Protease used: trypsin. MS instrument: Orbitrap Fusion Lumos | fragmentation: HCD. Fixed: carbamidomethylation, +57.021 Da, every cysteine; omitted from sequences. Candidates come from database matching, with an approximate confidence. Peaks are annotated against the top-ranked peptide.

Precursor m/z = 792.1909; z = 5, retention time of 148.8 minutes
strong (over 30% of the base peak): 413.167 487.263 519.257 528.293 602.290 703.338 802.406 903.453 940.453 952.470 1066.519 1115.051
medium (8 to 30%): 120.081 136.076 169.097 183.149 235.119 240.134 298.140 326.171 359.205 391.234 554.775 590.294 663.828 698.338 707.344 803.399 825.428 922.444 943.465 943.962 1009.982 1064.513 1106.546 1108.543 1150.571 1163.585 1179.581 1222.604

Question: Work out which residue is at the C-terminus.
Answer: Arginine (R).

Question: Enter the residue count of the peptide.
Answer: It has 37 residues.

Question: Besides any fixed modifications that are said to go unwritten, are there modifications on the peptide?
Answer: Negative.

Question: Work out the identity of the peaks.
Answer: y3 +SPR 359.205, y4 +Q 487.263, y5 +D 602.290, y6 +T 703.338, y7 +V 802.406, y8 +T 903.453, y9 +Y 1066.519, y11 +GV 1222.604, y17(2+) 952.470, y18(2+) +D 1009.982, y20(2+) +PL 1115.051, y21(2+) +A 1150.571, b2 +HP 235.119, b5 +PPV 528.293, b8 +PAE 825.428, b9 +D 940.453, b10(2+) +P 519.257, b11 +A 1108.543, b11(2+) 554.775, b12 +A 1179.581, b12(2+) 590.294, b13(2+) +F 663.828, b14(2+) +S 707.344, y17-H2O(2+) 943.465, y17-NH3(2+) 943.962, y20-NH3(2+) 1106.546, b9-H2O 922.444, b14-H2O(2+) 698.338, internal PA 169.097, internal PAA 240.134, internal PAE 298.140, internal PLD 326.171, internal PPPV 391.234, internal PAED 413.167, imm F 120.081, imm Y 136.076

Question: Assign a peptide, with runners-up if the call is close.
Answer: HPPPVPAEDPAAFSMLAPLDPLGHNYGVYTVTDQSPR, probability 99%

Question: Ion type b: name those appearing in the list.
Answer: b2, b5, b8, b9, b10, b11, b12, b13 and b14.